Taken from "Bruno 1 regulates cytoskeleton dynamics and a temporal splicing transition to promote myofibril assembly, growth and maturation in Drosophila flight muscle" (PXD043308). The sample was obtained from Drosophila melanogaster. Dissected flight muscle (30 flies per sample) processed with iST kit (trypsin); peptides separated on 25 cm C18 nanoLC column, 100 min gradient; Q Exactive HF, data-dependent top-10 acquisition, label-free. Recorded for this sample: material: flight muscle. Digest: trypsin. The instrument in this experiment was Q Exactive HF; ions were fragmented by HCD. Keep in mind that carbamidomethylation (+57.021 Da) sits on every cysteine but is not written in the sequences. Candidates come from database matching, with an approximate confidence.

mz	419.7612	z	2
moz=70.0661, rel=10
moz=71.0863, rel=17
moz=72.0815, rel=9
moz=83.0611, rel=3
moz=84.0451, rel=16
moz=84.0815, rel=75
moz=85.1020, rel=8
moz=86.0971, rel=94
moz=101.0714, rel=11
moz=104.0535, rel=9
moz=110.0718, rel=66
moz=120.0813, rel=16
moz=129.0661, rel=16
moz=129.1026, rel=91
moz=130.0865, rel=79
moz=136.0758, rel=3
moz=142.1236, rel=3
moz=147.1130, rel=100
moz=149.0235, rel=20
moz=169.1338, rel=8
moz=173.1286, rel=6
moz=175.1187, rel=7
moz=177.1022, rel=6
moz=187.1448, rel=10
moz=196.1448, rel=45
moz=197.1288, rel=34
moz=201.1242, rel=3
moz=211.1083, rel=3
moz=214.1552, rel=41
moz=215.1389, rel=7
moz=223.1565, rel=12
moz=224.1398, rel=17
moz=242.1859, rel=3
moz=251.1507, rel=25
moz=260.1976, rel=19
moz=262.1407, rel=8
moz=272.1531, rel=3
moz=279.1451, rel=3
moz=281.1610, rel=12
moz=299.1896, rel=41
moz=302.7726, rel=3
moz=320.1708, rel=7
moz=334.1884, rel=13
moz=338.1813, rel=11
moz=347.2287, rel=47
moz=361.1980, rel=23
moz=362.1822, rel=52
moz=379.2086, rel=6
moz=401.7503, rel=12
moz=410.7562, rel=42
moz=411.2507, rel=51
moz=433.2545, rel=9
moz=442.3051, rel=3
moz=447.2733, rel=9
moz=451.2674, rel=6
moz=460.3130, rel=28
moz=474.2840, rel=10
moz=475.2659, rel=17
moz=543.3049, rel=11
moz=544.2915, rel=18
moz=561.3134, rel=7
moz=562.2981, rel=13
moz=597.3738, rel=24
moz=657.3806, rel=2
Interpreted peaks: y1 +K 147.1130, y2 +L 260.1976, y3 +S 347.2287, y4 +L 460.3130, y5 +H 597.3738, y5++ 299.1896, b3 +QIH 379.2086, y1-H2O 129.1026, y1-NH3 130.0865, y2-H2O 242.1859, y4-H2O 442.3051, b2-H2O 224.1398, b3-H2O 361.1980, b3-NH3 362.1822, b4-H2O 474.2840, b4-NH3 475.2659, b5-H2O 561.3134, b5-NH3 562.2981, b5-H2O++ 281.1610, a1 101.0714, a2 214.1552, prec-H2O++ 410.7562, prec-NH3++ 411.2507, int. LS-CO 173.1286, int. LS 201.1242, int. IH-CO 223.1565, int. IH 251.1507, int. HLS-H2O 320.1708, int. HLS 338.1813, int. IHLS 451.2674, imm. Q-NH3 84.0451, imm. K-NH3 84.0815, imm. L/I 86.0971, imm. H 110.0718
Plausible peptides:
1. QIHLSLK - 99%
Modifications: none | Error: +0.7 ppm | Share of listed intensity explained: 76% | Bonds covered: 5 of 6 | Taxon: Drosophila melanogaster | Observed mass: 837.508 Da | Order not shown by the fragments: Q1-I2